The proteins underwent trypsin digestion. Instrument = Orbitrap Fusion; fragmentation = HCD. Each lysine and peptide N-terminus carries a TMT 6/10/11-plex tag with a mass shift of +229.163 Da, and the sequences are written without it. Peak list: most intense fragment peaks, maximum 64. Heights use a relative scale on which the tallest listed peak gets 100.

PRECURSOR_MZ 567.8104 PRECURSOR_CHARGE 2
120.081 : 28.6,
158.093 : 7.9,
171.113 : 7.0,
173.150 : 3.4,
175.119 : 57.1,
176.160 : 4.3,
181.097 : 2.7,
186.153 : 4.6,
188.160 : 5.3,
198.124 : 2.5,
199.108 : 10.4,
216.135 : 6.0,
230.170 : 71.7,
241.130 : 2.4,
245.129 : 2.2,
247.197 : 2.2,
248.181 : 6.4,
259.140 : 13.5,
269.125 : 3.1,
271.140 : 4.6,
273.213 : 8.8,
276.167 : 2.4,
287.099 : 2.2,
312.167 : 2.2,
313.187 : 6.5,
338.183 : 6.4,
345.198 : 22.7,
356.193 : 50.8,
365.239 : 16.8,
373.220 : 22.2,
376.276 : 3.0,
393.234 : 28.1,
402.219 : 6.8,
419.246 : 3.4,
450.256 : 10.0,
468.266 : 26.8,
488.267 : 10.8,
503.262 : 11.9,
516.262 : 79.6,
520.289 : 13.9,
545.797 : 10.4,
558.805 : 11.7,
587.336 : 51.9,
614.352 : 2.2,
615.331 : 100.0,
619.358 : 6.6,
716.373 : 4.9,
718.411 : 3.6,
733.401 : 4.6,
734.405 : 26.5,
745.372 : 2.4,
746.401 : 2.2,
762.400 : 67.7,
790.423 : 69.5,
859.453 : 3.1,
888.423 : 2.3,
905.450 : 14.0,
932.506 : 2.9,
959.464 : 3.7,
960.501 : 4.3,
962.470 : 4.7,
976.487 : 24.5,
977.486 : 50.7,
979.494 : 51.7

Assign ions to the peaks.
y1 +R 175.119; y2 +T 276.167; y3 +P 373.220; y4 +F 520.289; y5 +V 619.358; y6 +N 733.401; y7 +G 790.423; b1 +D 345.198; b2 +G 402.219; b3 +N 516.262; b4 +V 615.331; b5 +F 762.400; b6 +P 859.453; b7 +T 960.501; y1-17 158.093; y2-17 259.140; y3-17 356.193; y4-17 503.262; y6-17 716.373; b5-17 745.372; a3 488.267; a4 587.336; a5 734.405; a7 932.506; precursor-18^2 558.805; internal PT-28 171.113; internal PT-18 181.097; internal PT 199.108; internal FP 245.129; internal GNV 271.140; imm(F) 120.081; tag ion 230.170

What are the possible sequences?
DGNVFPTR (99%)

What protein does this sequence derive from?
SAM50-like protein CG7639 (CG7639, Q9V784), residues 254 to 261.

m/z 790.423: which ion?
The ion y7 gives the peak at m/z 790.423; it corresponds to the last 7 residues (GNVFPTR), charge 1+.

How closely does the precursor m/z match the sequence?
We calculate m/z 567.8089, so the error is +2.7 ppm.

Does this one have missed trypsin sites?
No.